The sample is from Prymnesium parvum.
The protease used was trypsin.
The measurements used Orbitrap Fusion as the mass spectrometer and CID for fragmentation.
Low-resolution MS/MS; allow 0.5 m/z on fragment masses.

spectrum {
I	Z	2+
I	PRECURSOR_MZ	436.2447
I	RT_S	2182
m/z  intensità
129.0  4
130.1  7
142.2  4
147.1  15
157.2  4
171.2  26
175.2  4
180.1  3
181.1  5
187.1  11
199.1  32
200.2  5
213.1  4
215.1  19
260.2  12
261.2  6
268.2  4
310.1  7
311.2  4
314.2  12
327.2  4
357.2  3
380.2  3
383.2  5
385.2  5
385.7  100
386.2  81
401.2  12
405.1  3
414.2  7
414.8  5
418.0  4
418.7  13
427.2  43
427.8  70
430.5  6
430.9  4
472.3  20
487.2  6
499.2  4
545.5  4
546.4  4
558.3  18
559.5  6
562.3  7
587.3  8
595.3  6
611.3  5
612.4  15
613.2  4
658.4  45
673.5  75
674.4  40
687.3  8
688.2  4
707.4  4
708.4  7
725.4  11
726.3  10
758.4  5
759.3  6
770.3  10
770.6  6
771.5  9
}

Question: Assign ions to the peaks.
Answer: 385.7 [y7^2+] | 673.5 [y6] | 427.2 [p-H2O^2+] | 674.4 [y6 iso1] | 199.1 [b2] | 171.2 [a2] | 558.3 [y5] | 147.1 [y1] | 612.4 [b6] | 314.2 [b3] | 260.2 [y2] | 725.4 [b7] | 770.3 [y7] | 708.4 [b7-NH3] | 130.1 [y1-NH3] | 595.3 [b6-NH3] | 559.5 [y5 iso1] | 487.2 [y4] | 181.1 [b2-H2O] | 385.2 [b4] | 613.2 [b6 iso1] | 129.0 [y1-H2O] | 707.4 [b7-H2O] | 499.2 [b5]

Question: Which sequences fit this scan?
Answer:
1) TPDANIIK: 99%